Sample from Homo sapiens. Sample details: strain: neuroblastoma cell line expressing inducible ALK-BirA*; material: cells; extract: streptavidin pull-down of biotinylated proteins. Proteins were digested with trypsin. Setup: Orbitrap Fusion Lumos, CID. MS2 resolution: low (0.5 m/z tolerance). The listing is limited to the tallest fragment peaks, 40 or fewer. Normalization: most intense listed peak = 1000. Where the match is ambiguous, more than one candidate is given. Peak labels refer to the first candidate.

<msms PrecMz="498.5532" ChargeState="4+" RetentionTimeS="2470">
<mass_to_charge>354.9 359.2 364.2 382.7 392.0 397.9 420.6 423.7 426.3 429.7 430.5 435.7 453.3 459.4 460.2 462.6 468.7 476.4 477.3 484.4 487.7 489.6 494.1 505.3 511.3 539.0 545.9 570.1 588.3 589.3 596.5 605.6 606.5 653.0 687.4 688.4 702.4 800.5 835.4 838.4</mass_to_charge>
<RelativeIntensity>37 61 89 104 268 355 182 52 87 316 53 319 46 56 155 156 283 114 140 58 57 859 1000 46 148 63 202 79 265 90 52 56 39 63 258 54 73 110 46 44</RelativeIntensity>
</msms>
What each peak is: 494.1: prec-H2O++++, 435.7: b6+++, 588.3: y5+, 687.4: y6+, 545.9: b4++, 460.2: y4+, 477.3: b3++, 800.5: y7+, 589.3: y5+ isotope, 702.4: b7++, 653.0: b6++, 359.2: y3+, 688.4: y6+ isotope, 596.5: b5++, 838.4: b2+
Likeliest peptide: [TMTpro]-TK[TMTpro]DHTLVQTIAR (99%)
Modified residues: a TMTpro tag on the N-terminus and a TMTpro tag on K2; Chemical formula: C75[13C]14H153N21[15N]4O25; Theoretical neutral mass: 1990.1821 Da; Measured neutral mass: 1990.184 Da